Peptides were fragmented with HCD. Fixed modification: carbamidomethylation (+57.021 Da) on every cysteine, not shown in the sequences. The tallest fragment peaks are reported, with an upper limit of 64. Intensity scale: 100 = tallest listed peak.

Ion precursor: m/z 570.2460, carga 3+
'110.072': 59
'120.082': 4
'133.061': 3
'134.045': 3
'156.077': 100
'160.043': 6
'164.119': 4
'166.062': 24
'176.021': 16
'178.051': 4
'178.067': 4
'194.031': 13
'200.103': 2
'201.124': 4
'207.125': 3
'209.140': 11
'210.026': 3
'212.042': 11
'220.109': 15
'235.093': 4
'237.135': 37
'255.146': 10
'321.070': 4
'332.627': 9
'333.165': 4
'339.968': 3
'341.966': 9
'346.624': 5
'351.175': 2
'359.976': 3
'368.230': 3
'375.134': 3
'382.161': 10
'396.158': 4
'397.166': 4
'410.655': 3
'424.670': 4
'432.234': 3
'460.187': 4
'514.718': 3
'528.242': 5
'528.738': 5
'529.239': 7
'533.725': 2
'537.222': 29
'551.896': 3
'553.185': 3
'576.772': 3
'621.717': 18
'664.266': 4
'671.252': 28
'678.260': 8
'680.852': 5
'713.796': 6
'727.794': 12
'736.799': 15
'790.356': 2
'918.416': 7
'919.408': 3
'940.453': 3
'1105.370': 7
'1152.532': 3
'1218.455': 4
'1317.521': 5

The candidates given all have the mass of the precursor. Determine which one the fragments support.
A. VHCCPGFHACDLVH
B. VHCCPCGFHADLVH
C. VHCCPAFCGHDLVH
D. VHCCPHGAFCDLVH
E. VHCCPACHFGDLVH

Result: D, VHCCPHGAFCDLVH. Matched fragment ions of the b and y series: 12 for A, 11 for B, 11 for C, 17 for D and 11 for E.

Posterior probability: 0.99
Labelled peaks: Imm-H = 110.072, Imm-F = 120.082, y1 = 156.077, a2 = 209.140, b2 = 237.135, y2 = 255.146, int. CC = 321.070, y3 = 368.230, b6^2 = 396.158, b3 = 397.166, b7^2 = 424.670, b8^2 = 460.187, y9^2 = 528.242, b9^2 = 533.725, y13^3 = 537.222, y10^2 = 576.772, b11^2 = 671.252, b12^2 = 727.794, y12^2 = 736.799, y6 = 790.356, y8 = 918.416, y10 = 1152.532